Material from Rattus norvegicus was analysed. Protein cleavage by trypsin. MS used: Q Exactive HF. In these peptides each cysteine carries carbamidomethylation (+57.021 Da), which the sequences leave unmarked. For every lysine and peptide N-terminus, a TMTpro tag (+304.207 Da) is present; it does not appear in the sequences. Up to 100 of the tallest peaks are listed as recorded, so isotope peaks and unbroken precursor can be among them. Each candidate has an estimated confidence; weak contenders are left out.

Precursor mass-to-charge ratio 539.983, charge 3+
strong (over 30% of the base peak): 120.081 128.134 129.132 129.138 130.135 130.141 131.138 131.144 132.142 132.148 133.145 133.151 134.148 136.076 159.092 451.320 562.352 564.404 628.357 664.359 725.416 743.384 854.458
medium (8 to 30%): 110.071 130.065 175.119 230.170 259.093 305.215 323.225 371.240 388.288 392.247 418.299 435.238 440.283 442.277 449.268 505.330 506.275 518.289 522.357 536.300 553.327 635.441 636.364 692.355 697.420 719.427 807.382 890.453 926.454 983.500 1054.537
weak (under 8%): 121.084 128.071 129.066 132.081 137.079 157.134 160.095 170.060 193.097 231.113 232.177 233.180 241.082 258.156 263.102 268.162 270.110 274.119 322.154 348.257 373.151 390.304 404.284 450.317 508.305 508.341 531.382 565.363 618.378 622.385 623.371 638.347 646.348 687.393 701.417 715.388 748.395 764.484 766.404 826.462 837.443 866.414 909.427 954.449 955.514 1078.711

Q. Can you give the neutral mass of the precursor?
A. Computed: 1616.927 Da. Method: (m/z − 1.00728) × 3.

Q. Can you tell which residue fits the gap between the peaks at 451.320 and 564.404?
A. The step is 113.084; leucine or isoleucine (L/I) has residue mass 113.084 and matches it.

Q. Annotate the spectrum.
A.
128.13 tag reporter
129.13 tag reporter
129.14 tag reporter
130.14 tag reporter
130.14 tag reporter
131.14 tag reporter
131.14 tag reporter
132.14 tag reporter
132.15 tag reporter
133.15 tag reporter
133.15 tag reporter
134.15 tag reporter
136.08 immonium Y
137.08 immonium Y+i
305.22 intact tag
390.30 a1
418.30 b1
451.32 y1
505.33 b2
562.35 b3
564.40 y2
635.44 y3
697.42 a4
725.42 b4
764.48 y4
826.46 a5
854.46 b5
983.50 b6
1054.54 b7

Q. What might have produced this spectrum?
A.
  LSGYEEALK, probability 99%